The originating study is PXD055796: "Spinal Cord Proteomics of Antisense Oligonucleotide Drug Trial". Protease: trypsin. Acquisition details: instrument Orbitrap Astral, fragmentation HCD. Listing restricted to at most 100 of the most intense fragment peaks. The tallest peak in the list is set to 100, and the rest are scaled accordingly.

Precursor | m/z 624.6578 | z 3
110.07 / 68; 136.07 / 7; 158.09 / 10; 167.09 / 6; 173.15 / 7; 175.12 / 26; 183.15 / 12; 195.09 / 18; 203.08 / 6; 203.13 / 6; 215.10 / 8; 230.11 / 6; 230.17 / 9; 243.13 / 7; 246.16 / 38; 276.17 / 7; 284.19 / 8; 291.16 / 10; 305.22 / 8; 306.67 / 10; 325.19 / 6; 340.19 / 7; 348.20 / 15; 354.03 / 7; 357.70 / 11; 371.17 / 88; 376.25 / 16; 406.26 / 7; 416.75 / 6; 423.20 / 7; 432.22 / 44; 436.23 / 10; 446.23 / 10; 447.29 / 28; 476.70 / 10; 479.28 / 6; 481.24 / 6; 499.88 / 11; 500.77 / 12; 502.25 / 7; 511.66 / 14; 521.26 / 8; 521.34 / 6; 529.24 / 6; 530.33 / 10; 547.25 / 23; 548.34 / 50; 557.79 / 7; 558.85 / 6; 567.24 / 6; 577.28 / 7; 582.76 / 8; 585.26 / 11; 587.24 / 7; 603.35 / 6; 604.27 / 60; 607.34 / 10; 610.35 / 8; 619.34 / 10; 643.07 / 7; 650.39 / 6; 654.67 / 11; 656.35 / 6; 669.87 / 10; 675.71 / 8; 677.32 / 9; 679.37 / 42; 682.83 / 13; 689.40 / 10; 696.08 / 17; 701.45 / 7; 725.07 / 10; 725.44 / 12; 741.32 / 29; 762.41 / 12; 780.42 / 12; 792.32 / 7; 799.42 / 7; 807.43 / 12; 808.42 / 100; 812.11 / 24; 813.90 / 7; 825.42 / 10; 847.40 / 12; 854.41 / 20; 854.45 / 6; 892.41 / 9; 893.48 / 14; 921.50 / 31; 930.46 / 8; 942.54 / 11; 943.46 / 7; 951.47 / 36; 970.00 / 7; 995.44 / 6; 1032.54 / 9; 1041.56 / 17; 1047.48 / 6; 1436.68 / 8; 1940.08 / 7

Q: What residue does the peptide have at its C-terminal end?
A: Arginine (R).

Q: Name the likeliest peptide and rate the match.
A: (tmtpro)-AATMEIPIHGN(deam)GEAR [99%]

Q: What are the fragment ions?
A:
ion	m/z
y1	175.12
y2	246.16
y4	432.22
y5	547.25
y6	604.27
y7	741.32
y7²⁺	371.17
y8	854.41
y9	951.47
b1	376.25
b2	447.29
b3	548.34
b4	679.37
b5	808.42
b6	921.50
b13²⁺	813.90
y1-NH3	158.09
y5-H2O	529.24
y6-NH3	587.24
b3-H2O	530.33
a5	780.42
internal HG-CO	167.09
internal HG	195.09
internal EI	243.13
internal PIH	348.20
internal IHGN(deam)	423.20
internal PIHGN(deam)G	577.28
immonium H	110.07
tag ion	305.22

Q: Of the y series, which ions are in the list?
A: y1, y2, y4, y5, y6, y7, y8 and y9.

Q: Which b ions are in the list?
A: b1, b2, b3, b4, b5, b6 and b13.